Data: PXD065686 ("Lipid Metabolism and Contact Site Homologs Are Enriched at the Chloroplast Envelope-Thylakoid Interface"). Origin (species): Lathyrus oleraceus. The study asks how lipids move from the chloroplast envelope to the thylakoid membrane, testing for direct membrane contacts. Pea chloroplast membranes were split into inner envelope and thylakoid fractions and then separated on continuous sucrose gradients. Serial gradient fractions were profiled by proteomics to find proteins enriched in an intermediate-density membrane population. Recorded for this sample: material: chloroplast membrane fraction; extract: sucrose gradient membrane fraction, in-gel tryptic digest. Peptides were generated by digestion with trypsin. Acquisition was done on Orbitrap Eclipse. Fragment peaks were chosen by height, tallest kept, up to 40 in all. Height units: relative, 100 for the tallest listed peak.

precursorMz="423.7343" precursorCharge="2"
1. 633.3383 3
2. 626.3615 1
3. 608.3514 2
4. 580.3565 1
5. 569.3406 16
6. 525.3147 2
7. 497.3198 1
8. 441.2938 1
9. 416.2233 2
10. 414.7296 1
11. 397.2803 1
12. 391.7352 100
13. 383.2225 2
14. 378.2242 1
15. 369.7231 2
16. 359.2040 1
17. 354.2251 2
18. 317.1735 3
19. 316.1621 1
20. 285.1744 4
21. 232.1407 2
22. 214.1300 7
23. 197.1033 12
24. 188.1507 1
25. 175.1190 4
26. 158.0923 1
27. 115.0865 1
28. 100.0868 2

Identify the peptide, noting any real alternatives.
GRPLTM(ox)R 0.98

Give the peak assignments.
158.09 y1-NH3; 175.12 y1; 197.10 b2-NH3; 214.13 b2; 285.17 y5-CH4SO²⁺; 317.17 y5²⁺; 359.20 y3-CH4SO; 391.74 precursor-CH4SO²⁺; 414.73 precursor-H2O²⁺; 497.32 a5; 525.31 b5; 569.34 y5-CH4SO; 608.35 b6-CH4SO; 633.34 y5

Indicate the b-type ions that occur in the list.
b2 and b5.

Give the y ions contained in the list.
y1 and y5.

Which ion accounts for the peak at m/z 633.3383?
The ion y5 accounts for m/z 633.3383: the last 5 residues (PLTMR), charge 1+.